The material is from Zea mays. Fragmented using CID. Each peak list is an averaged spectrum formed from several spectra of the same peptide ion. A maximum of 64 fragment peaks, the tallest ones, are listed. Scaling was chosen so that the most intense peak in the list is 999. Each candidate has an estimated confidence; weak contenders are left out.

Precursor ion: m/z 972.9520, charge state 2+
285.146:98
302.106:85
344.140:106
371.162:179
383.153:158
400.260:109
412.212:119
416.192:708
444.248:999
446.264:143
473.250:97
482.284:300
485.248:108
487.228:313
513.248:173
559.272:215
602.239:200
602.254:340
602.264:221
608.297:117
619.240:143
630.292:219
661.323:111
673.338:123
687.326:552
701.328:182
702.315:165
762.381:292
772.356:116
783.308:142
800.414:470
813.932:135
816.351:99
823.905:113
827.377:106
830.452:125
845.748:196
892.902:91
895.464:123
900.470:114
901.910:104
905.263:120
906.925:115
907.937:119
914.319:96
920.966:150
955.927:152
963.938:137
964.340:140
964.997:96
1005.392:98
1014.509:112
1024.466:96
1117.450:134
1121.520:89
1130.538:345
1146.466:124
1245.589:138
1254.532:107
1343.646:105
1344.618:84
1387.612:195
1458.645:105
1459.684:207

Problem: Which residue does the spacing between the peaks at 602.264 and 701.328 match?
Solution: The difference is 99.064, which corresponds to valine (V), residue mass 99.068.

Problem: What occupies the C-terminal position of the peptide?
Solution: The residue is arginine (R).

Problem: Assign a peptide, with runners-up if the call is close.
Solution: AAMAAADVDDDVLGADPTAR [0.99]

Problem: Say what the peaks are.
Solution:
| m/z | ion |
|---|---|
| 444.248 | y4 |
| 416.192 | b5 |
| 687.326 | y7 |
| 800.414 | y8 |
| 487.228 | b6 |
| 602.264 | b7 |
| 630.292 | y6 |
| 559.272 | y5 |
| 701.328 | b8 |
| 963.938 | precursor-H2O++ |
| 1014.509 | y10 |
| 827.377 | y17-H2O++ |
| 1343.646 | y13 |
| 1458.645 | y14 |
| 901.910 | y18++ |
| 816.351 | b9 |
| 892.902 | y18-H2O++ |

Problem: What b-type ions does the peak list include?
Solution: b5, b6, b7, b8 and b9.

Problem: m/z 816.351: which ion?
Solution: m/z 816.351, ion b9, the first 9 residues (AAMAAADVD), charge 1+.

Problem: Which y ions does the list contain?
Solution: y4, y5, y6, y7, y8, y10, y13, y14 and y18.

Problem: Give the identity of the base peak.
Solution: m/z 444.248 is y4: the last 4 residues (PTAR), charge 1+.